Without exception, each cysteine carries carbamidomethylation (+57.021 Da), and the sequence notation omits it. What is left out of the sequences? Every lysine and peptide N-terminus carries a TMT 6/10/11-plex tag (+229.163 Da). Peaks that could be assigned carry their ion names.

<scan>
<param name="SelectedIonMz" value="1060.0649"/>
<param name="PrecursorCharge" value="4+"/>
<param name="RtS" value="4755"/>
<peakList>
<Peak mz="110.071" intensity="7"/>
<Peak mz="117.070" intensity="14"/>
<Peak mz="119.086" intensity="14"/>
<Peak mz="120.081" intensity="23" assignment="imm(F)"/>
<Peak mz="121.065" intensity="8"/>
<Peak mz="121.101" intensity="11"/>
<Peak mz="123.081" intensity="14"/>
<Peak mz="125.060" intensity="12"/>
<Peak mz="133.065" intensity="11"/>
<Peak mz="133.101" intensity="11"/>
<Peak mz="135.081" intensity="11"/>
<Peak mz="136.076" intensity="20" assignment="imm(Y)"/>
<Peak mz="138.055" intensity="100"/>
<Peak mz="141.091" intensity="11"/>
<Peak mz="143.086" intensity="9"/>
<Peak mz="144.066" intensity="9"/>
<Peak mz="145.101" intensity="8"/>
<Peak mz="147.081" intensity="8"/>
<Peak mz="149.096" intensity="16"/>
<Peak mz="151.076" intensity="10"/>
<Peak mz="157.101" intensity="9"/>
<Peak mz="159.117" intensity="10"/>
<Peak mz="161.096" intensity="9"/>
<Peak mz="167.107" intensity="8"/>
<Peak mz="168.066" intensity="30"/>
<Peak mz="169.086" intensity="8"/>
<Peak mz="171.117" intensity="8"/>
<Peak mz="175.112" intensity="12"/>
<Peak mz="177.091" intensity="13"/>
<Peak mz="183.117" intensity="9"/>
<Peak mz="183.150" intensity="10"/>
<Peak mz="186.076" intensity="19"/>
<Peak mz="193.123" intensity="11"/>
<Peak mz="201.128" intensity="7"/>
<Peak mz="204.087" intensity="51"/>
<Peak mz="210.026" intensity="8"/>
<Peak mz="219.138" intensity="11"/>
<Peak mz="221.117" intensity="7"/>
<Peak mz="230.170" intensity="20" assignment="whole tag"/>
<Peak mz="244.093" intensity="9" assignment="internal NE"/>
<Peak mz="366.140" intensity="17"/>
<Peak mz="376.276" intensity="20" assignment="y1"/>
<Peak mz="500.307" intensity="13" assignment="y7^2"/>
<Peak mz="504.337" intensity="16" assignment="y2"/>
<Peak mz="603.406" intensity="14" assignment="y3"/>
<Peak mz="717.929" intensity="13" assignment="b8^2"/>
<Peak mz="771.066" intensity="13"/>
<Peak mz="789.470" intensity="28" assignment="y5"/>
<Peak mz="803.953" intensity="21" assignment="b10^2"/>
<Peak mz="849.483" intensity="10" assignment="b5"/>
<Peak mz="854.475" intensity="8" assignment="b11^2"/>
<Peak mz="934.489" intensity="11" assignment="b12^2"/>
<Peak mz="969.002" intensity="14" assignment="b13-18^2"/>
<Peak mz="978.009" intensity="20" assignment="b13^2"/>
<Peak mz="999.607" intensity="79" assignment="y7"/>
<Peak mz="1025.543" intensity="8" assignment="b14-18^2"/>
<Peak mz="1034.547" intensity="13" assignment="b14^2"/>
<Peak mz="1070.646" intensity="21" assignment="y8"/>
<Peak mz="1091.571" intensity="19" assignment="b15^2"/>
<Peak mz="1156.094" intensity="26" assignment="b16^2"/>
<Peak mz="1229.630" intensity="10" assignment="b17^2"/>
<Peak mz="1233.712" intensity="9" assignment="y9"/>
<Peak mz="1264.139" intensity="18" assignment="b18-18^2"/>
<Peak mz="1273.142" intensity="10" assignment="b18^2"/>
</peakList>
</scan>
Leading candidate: MFILDKVEGDTCSLNEFSITGSTYAPIGEVQK
Conf.: 99%
Modifications: only the fixed ones
Calculated monoisotopic mass: 4236.1943 Da
Protein: Sarcoplasmic/endoplasmic reticulum calcium ATPase 2 (Atp2a2, O55143)
Location: 366-397
Organism: Mus musculus
Residues the ladder does not order: M1-D5, K6-E8, G9-D10, I19-T23, P26-I27, G28-E29

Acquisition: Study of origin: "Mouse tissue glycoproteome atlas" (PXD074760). Species sampled: Mus musculus. Sample conditions: strain: C57BL/6N; material: small intestine; extract: glycopeptide enriched (ZIC-HILIC); sex: 5 male and 5 female mice plus pooled reference in one TMT set. The proteins underwent trypsin digestion. The instrument in this experiment was Orbitrap Exploris 240; ions were fragmented by HCD.